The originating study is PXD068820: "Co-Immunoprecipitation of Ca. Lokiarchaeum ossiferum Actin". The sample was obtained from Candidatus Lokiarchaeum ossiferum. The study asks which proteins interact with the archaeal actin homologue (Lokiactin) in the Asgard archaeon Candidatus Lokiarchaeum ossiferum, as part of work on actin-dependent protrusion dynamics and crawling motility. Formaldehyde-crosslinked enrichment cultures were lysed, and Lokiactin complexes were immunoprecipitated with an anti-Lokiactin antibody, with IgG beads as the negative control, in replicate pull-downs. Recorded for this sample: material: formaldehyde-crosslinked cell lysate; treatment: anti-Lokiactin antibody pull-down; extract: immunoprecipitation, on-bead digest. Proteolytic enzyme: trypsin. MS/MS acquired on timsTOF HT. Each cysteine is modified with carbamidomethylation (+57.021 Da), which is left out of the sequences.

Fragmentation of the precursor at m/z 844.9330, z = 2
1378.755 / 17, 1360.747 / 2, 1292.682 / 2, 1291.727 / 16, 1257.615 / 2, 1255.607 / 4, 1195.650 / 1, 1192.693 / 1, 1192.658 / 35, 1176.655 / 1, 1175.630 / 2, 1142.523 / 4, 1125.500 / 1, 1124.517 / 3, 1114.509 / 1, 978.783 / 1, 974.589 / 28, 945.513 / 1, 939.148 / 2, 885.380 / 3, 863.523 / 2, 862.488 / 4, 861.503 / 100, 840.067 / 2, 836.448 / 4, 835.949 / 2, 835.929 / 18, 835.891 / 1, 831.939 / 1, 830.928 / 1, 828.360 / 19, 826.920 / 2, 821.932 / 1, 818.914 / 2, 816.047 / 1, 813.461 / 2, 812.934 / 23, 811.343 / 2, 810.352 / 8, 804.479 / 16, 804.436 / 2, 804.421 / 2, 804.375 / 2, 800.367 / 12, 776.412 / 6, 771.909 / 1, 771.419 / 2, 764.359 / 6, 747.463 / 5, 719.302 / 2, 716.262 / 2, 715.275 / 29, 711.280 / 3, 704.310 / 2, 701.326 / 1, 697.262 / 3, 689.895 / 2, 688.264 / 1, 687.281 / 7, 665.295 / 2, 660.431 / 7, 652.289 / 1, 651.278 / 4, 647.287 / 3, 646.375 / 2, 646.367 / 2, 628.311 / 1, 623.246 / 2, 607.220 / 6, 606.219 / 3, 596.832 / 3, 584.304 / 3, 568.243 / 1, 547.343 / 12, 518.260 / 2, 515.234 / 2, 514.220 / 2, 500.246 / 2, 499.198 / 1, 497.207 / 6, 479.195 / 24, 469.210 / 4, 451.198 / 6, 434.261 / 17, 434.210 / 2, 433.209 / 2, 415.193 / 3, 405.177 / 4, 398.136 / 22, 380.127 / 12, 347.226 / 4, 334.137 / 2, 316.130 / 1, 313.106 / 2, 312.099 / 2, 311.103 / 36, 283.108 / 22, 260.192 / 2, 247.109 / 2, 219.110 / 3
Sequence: M[Oxidation]YSVW[Dioxidation]IGGSILSSLK
Reliability: probable, 90%
Modified residues: oxidation on M1 and dioxidation on W5
Chemical formula: C76H121N17O24S
Monoisotopic mass: 1687.8491 Da
Bonds covered: 13 of 14
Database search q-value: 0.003
Measured neutral mass: 1687.851 Da
Residues whose order the peaks leave open: L14-K15
Fragment assignments: 260.192 y2 | 347.226 y3 | 434.261 y4 | 547.343 y5 | 660.431 y6 | 747.463 y7 | 804.479 y8 | 861.503 y9 | 974.589 y10 | 1192.658 y11 | 596.832 y11 2+ | 1291.727 y12 | 646.367 y12 2+ | 1378.755 y13 | 771.419 y14 2+ | 311.103 b2 | 398.136 b3 | 497.207 b4 | 715.275 b5 | 828.360 b6 | 885.380 b7 | 1142.523 b10 | 1255.607 b11 | 1175.630 y11-NH3 | 1360.747 y13-H2O | 247.109 b2-CH4SO | 380.127 b3-H2O | 433.209 b4-CH4SO | 479.195 b4-H2O | 651.278 b5-CH4SO | 697.262 b5-H2O | 764.359 b6-CH4SO | 810.352 b6-H2O | 1124.517 b10-H2O | 283.108 a2 | 469.210 a4 | 687.281 a5 | 800.367 a6 | 812.934 precursor-CH4SO 2+ | 835.929 precursor-H2O 2+ | 405.177 SVW[Dioxidation] internal | 518.260 SVW[Dioxidation]I internal | 568.243 YSVW[Dioxidation] internal